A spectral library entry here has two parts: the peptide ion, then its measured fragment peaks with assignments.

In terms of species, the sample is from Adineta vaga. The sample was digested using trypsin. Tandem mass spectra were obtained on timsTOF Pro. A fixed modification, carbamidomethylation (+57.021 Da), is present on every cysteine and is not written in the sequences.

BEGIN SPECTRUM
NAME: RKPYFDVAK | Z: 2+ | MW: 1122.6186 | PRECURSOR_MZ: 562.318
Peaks
#1 191.118; 547
#2 218.152; 556 y2
#3 284.162; 480
#4 285.202; 718 b2
#5 293.113; 504
#6 311.140; 628 internal-YF
#7 313.139; 537
#8 317.220; 970 y3
#9 390.209; 646
#10 400.283; 547
#11 404.212; 2330 b6²⁺
#12 419.710; 466
#13 439.749; 3550
#14 453.745; 604 b7²⁺
#15 466.769; 466
#16 505.249; 741
#17 509.292; 494
#18 517.325; 723 a4
#19 523.219; 875 internal-PYFD
#20 524.779; 527
#21 545.311; 670 b4
#22 547.245; 618
#23 553.280; 499
#24 553.735; 699
#25 553.774; 1041
#26 553.795; 851 precursor-NH3²⁺
#27 553.815; 490
#28 557.333; 471
#29 566.306; 704
#30 594.259; 471
#31 594.286; 499
#32 598.327; 585
#33 605.316; 485
#34 616.373; 594
#35 692.390; 1916 b5
#36 693.327; 646 internal-PYFDVA
#37 702.410; 476
#38 719.366; 1655
#39 735.427; 471
#40 735.442; 547
#41 736.436; 1217
#42 742.404; 837
#43 781.399; 499
#44 790.404; 960
#45 799.394; 1844
#46 807.391; 984
#47 807.417; 10000 b6
#48 815.409; 471
#49 832.450; 1165
#50 833.430; 499
#51 839.426; 955 y7
#52 857.689; 480
#53 867.435; 485
#54 870.463; 708
#55 878.470; 585
#56 879.490; 694
#57 889.433; 523
#58 906.482; 2448 b7
#59 943.481; 1003
#60 949.529; 2720 y8-H2O
#61 950.507; 485 y8-NH3
#62 962.471; 552
#63 967.526; 765 y8
#64 977.522; 2957 b8
END SPECTRUM
ID confidence: 99%

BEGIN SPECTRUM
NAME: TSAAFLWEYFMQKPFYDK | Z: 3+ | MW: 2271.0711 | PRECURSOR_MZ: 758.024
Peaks
#1 227.177; 1851
#2 240.134; 1927
#3 242.111; 2443 b3-H2O
#4 292.923; 2262
#5 295.140; 2494
#6 425.196; 2751 y3
#7 425.225; 2854
#8 528.764; 2365 y8²⁺
#9 551.828; 2930
#10 560.793; 2365
#11 565.297; 2134
#12 571.221; 2339 internal-EYFM
#13 572.276; 1953 y4
#14 601.321; 2803
#15 605.363; 2262
#16 607.333; 2134
#17 609.403; 2006
#18 609.760; 2108
#19 620.280; 2288
#20 639.998; 2930
#21 665.836; 2057
#22 669.327; 7095 y5
#23 681.467; 2083
#24 683.826; 2262 y10²⁺
#25 714.737; 2159
#26 722.697; 2854
#27 737.391; 2159
#28 745.671; 2313
#29 748.352; 2443 y11²⁺
#30 748.864; 1980
#31 752.024; 3032 precursor-H2O³⁺
#32 752.699; 3315
#33 754.036; 2494
#34 760.364; 4473
#35 760.390; 2390
#36 760.708; 4036
#37 817.867; 2443
#38 821.365; 1851
#39 832.894; 3523
#40 841.397; 8354 y12²⁺
#41 841.891; 10000 b14-H2O²⁺
#42 894.376; 2571
#43 897.931; 7607 y13²⁺
#44 905.516; 2827
#45 908.450; 2468 y7-NH3
#46 926.476; 2339
#47 961.975; 2236
#48 971.449; 2520 y14²⁺
#49 971.968; 2236
#50 972.968; 2494
#51 983.889; 3162
#52 987.521; 2595
#53 1008.482; 1927
#54 1010.902; 2083
#55 1024.526; 3059
#56 1034.004; 2957 y16-NH3²⁺
#57 1042.509; 6558 y16²⁺
#58 1043.492; 5269
#59 1045.992; 1851
#60 1071.500; 2520
#61 1074.952; 2006
#62 1078.499; 2751
#63 1087.513; 2417
#64 1449.606; 2443
END SPECTRUM
ID confidence: 90%